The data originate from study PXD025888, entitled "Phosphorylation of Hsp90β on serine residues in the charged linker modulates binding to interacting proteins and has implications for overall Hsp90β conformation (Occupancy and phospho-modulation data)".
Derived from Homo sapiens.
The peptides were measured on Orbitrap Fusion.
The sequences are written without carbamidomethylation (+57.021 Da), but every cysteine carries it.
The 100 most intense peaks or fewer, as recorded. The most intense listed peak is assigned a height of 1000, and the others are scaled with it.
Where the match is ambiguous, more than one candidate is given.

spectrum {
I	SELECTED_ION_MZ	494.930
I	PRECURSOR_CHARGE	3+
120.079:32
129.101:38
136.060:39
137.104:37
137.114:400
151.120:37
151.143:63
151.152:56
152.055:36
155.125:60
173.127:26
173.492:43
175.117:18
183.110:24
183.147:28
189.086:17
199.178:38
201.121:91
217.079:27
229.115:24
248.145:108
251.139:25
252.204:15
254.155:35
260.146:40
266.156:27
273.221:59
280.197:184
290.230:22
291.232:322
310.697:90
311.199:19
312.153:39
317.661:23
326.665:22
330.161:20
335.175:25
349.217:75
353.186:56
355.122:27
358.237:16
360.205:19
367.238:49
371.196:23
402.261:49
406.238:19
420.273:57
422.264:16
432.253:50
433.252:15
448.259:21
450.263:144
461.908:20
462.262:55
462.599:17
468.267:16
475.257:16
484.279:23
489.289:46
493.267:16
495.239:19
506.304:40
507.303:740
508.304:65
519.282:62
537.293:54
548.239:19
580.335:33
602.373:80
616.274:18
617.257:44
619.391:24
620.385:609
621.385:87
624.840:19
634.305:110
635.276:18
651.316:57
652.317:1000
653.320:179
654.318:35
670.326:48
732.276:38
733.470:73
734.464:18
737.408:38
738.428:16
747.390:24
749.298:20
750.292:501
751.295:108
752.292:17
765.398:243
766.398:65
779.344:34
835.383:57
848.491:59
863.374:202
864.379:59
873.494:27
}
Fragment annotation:
b6-H3PO4	652.317
y4	507.303
y5	620.385
b6	750.292
y1-H2O	137.114
y2	291.232
b7-H3PO4	765.398
b7	863.374
b2	280.197
b6-H3PO4 M+1	653.320
b4-H3PO4	450.263
EK[Label:13C(6)15N(2)]-H2O internal	248.145
b6 M+1	751.295
LS internal	201.121
y5^2+	310.697
y5 M+1	621.385
y5-H2O	602.373
b3-H3PO4	349.217
y6	733.470
b7-H3PO4 M+1	766.398
y4 M+1	508.304
y1	155.125
b7 M+1	864.379
y7	848.491
y2-H2O	273.221
y3	420.273
a7	835.383
SEK[Label:13C(6)15N(2)] internal	353.186
p-H3PO4^3+	462.262
b5-H3PO4	537.293
y6^2+	367.238
y3-H2O	402.261
y4-H2O	489.289
b5-H2O	617.257
LSE-H2O internal	312.153
b6-H3PO4 M+2	654.318
y4^2+	254.155
SE internal	217.079
EK[Label:13C(6)15N(2)] internal	266.156
LS-CO internal	173.127
SEK[Label:13C(6)15N(2)]-H2O internal	335.175
LS-H2O internal	183.110
DI internal	229.115
b6-H3PO4^2+	326.665
LSE internal	330.161
b4	548.239
y5^2+ M+1	311.199
y6 M+1	734.464
b5	635.276
TS internal	189.086
p-H3PO4^3+ M+1	462.599
b6 M+2	752.292
y6-H2O^2+	358.237
y8^2+	468.267
a2	252.204
Proposed peptides:
1. R[Label:13C(6)15N(4)]IS[Phospho]TSDILSEK[Label:13C(6)15N(2)]K[Label:13C(6)15N(2)] [highly likely]
Modified residues: a heavy SILAC label on R1, phosphorylation on S3, a heavy SILAC label on K11 and a heavy SILAC label on K12
Elemental formula: C40[13C]18H106N9[15N]8O24P
Calculated monoisotopic mass: 1481.7701 Da
Bond coverage: 9 of 11
Source protein: Zinc finger C3H1 domain-containing protein (ZFC3H1, O60293)
Organism: Homo sapiens